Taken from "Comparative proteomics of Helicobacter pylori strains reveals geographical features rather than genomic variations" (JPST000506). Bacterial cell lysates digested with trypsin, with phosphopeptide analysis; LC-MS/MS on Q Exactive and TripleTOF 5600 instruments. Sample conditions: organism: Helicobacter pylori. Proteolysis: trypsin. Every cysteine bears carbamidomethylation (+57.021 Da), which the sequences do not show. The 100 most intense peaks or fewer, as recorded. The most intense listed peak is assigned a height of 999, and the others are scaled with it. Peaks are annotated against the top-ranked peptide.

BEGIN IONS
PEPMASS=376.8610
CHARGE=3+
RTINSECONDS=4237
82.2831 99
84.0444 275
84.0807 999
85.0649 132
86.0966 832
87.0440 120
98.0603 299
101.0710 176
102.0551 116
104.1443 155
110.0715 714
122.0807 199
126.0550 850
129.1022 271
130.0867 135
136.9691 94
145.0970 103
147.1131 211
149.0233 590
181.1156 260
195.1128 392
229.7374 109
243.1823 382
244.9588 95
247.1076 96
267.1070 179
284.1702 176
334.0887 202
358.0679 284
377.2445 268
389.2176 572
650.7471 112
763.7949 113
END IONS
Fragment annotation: 84.08 (immonium K-NH3); 110.07 (immonium H); 389.22 (b4); 195.11 (b2); 84.04 (immonium E-H2O); 129.10 (y1-H2O); 147.11 (y1); 284.17 (y2); 130.09 (y1-NH3); 102.06 (immonium E)
Assignment: PPPPPTEEHK
Match confidence: leaning, 70%
Could also be: -
Measured neutral mass: 1127.561 Da